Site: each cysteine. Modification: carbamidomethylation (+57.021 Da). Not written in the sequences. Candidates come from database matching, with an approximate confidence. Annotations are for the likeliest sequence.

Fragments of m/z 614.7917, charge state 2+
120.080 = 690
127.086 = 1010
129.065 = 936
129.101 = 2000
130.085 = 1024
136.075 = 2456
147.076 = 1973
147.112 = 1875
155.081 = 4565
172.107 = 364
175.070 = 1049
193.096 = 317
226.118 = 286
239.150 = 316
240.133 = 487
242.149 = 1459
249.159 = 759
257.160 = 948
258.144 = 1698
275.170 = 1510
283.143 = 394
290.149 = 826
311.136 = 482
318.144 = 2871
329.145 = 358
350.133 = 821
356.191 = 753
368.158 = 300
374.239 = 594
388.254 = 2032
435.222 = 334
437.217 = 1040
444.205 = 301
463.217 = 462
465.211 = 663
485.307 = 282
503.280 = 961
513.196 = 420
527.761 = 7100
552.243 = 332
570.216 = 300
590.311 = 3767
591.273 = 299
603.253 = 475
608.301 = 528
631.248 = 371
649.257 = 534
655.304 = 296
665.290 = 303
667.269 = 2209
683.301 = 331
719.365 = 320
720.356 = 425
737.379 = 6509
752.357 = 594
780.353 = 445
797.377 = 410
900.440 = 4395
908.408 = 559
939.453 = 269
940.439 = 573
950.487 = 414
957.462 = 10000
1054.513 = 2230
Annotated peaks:
y1: 147.112
y2: 275.170
y3: 388.254
y4: 503.280
y5: 590.311
y6: 737.379
y7: 900.440
y8: 957.462
y9: 1054.513
y9 2+: 527.761
b2: 175.070
b4: 329.145
y1-H2O: 129.101
y1-NH3: 130.085
y2-H2O: 257.160
y2-NH3: 258.144
y6-H2O: 719.365
y6-NH3: 720.356
y8-H2O: 939.453
y8-NH3: 940.439
b4-H2O: 311.136
a2: 147.076
internal-PG-CO: 127.086
internal-PG: 155.081
internal-LQ: 242.149
internal-PGY: 318.144
internal-FSD: 350.133
internal-GYF: 368.158
internal-SDLQ: 444.205
internal-FSDL: 463.217
internal-PGYF: 465.211
internal-YFSD: 513.196
internal-PGYFS: 552.243
internal-PGYFSD: 667.269
immonium F: 120.080
immonium Y: 136.075
Peptide: SSPGYFSDLQK
Probability: 0.99
Modifications: none
Share of listed intensity explained: 84%
Backbone bonds with an ion: 9 of 10
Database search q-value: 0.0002
Taxon: Flavobacterium johnsoniae
Precursor neutral mass: 1227.569 Da
Order not shown by the fragments: none

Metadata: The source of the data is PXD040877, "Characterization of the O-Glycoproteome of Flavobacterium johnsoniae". The analysed material came from Flavobacterium johnsoniae UW101. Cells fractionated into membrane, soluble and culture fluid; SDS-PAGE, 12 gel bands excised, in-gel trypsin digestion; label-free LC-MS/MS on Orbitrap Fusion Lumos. Recorded for this sample: strain: UW101; material: soluble fraction; extract: SDS-PAGE gel bands, trypsin digest. The digestion used trypsin. Acquired on Orbitrap Fusion Lumos.